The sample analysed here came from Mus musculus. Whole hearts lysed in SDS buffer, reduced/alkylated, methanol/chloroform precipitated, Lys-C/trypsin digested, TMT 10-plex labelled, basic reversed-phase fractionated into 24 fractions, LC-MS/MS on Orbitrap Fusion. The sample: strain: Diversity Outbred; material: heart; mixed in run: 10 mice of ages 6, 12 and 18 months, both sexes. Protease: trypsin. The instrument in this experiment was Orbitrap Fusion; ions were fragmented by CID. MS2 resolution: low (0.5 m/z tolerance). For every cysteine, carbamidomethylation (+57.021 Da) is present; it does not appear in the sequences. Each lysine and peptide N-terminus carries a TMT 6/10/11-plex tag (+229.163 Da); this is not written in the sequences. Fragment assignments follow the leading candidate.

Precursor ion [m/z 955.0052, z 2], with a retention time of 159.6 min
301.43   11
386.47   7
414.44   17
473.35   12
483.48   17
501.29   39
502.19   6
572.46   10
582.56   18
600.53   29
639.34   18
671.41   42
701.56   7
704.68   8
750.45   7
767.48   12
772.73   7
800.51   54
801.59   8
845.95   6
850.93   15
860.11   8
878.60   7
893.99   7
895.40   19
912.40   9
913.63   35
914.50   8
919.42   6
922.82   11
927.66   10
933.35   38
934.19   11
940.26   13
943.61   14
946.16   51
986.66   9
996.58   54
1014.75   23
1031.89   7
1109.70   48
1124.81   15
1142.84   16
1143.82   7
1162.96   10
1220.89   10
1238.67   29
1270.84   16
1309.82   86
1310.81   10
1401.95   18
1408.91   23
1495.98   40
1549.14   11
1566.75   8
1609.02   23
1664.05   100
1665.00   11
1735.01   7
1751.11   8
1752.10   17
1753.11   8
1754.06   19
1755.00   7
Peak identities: 1664.05 = b13+; 1309.82 = y11+; 800.51 = b6+; 996.58 = y8+; 946.16 = p-H2O++; 1109.70 = y9+; 671.41 = b5+; 1495.98 = y13+; 501.29 = b3+; 913.63 = b7+; 1238.67 = y10+; 600.53 = b4+; 1408.91 = y12+; 1014.75 = b8+; 1609.02 = y14+; 895.40 = y7+; 1401.95 = b11+; 582.56 = b4-H2O+; 639.34 = y5+; 414.44 = b2+; 483.48 = b3-H2O+; 1142.84 = b9+; 1270.84 = b10+; 1124.81 = b9-H2O+; 767.48 = y6+; 473.35 = a3+; 1549.14 = b12+; 301.43 = b1+; 1665.00 = b13+ iso1; 1310.81 = y11+ iso1; 572.46 = a4+; 986.66 = a8+; 801.59 = b6+ iso1; 914.50 = b7+ iso1; 772.73 = a6+; 386.47 = a2+; 878.60 = y7-NH3+; 1735.01 = b14+; 750.45 = y6-NH3+; 1143.82 = b9+ iso1; 502.19 = b3+ iso1
ID: ALSVAELTQQMFDAR
Confidence: confident
PTMs: only the fixed ones | Molecular formula: C80[13C]4H138N21[15N]O26S | Calculated mass: 1907.9978 Da | Precursor mass error: -1.0 ppm | Matched intensity: 79% | Bonds covered: 14 of 14 | Protein's organism: Mus musculus | Measured neutral mass: 1907.996 Da